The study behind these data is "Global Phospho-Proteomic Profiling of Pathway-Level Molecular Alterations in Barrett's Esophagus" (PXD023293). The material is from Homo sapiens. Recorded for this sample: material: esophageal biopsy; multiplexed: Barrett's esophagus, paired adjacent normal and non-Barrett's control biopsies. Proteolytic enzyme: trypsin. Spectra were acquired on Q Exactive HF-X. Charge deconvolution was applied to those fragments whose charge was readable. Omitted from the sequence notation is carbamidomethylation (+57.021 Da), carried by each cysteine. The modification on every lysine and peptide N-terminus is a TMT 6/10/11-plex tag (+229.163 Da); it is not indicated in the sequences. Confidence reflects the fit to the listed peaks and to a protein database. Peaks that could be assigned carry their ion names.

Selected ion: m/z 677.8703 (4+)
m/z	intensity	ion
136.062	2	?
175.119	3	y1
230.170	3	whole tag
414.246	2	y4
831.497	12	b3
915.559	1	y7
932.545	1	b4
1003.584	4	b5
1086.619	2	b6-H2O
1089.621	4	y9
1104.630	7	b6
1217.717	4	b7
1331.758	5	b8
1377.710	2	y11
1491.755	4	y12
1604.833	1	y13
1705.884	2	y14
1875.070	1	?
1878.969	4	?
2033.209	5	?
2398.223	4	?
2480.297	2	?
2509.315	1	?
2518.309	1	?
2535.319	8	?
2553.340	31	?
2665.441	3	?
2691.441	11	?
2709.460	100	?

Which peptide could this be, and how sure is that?
EKDTATLNCQSSGSKPAAR
Estimated confidence: 99%

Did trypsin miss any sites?
1, located after K2.